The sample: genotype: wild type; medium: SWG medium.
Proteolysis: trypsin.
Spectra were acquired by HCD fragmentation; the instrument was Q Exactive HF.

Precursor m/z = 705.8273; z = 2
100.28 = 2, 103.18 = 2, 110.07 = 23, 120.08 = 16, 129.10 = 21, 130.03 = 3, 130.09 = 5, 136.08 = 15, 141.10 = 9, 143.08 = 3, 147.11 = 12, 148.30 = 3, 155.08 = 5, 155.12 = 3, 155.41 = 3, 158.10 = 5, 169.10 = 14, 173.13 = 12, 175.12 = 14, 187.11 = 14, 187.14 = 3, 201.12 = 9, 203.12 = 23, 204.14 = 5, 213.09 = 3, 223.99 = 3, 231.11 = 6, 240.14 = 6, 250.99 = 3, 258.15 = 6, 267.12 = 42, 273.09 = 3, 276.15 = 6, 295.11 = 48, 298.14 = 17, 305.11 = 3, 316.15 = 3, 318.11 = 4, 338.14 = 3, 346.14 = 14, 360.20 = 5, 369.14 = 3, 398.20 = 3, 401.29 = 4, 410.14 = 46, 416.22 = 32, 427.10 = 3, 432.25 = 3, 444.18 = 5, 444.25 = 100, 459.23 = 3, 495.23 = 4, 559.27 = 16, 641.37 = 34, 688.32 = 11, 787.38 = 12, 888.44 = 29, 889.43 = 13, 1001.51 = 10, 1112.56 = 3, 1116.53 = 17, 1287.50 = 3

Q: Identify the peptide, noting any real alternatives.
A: M(ox)FDITVEDPAEK (prob. 99%)

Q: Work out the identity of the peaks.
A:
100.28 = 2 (?), 103.18 = 2 (?), 110.07 = 23 (?), 120.08 = 16 (imm(F)), 129.10 = 21 (y1-H2O+), 130.03 = 3 (?), 130.09 = 5 (y1-NH3+), 136.08 = 15 (?), 141.10 = 9 (int. PA-CO), 143.08 = 3 (?), 147.11 = 12 (y1+), 148.30 = 3 (?), 155.08 = 5 (?), 155.12 = 3 (?), 155.41 = 3 (?), 158.10 = 5 (?), 169.10 = 14 (int. PA), 173.13 = 12 (int. TV-CO), 175.12 = 14 (?), 187.11 = 14 (?), 187.14 = 3 (?), 201.12 = 9 (int. TV), 203.12 = 23 (?), 204.14 = 5 (?), 213.09 = 3 (int. DP), 223.99 = 3 (?), 231.11 = 6 (b2-CH4SO+), 240.14 = 6 (?), 250.99 = 3 (?), 258.15 = 6 (y2-H2O+), 267.12 = 42 (a2+), 273.09 = 3 (?), 276.15 = 6 (y2+), 295.11 = 48 (b2+), 298.14 = 17 (int. PAE), 305.11 = 3 (?), 316.15 = 3 (?), 318.11 = 4 (?), 338.14 = 3 (?), 346.14 = 14 (b3-CH4SO+), 360.20 = 5 (?), 369.14 = 3 (?), 398.20 = 3 (?), 401.29 = 4 (?), 410.14 = 46 (b3+), 416.22 = 32 (?), 427.10 = 3 (?), 432.25 = 3 (?), 444.18 = 5 (?), 444.25 = 100 (y4+), 459.23 = 3 (b4-CH4SO+), 495.23 = 4 (?), 559.27 = 16 (y5+), 641.37 = 34 (?), 688.32 = 11 (y6+), 787.38 = 12 (y7+), 888.44 = 29 (y8+), 889.43 = 13 (?), 1001.51 = 10 (y9+), 1112.56 = 3 (?), 1116.53 = 17 (y10+), 1287.50 = 3 (?)

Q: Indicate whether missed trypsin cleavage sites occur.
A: Zero.

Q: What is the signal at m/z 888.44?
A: Peak at m/z 888.44, assigned y8+: the last 8 residues (TVEDPAEK), charge 1+.

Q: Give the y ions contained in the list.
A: y1, y2, y4, y5, y6, y7, y8, y9 and y10.

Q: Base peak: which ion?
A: Ion y4+ is the peak at m/z 444.25: the last 4 residues (PAEK), charge 1+.